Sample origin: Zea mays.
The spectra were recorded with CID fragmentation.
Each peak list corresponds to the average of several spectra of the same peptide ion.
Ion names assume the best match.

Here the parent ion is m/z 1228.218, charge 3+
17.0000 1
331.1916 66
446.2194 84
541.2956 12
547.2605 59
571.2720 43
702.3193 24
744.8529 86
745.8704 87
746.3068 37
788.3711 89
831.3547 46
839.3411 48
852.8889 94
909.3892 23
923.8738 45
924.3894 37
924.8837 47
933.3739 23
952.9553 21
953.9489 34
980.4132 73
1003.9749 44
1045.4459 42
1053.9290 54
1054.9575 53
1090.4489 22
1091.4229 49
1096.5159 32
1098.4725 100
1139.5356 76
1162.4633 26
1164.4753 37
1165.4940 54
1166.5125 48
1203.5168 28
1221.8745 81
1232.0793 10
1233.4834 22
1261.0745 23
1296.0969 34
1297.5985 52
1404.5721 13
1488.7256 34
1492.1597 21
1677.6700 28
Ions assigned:
331.1916 y3+
446.2194 y4+
547.2605 y5+
1165.4940 y10+
1488.7256 y13+
744.8529 y13++
788.3711 y14++
852.8889 y15++
952.9553 y17++
1096.5159 y20++
1261.0745 y23++
571.2720 b6+
702.3193 b7+
831.3547 b8+
1091.4229 b10+
1162.4633 b11+
1404.5721 b13+
1677.6700 b16+
1166.5125 y10+ iso1
Call: TAAAQQMEMEANQSGQ(deam)TSLESPLLEQEMTTDPSK
How sure: moderate, 70%
Other possibilities: TAAAQQMEMEAN(deam)QSGQTSLESPLLEQEMTTDPSK [very weak, 15%]; TAAAQQMEMEANQ(deam)SGQTSLESPLLEQEMTTDPSK [very weak, 5%]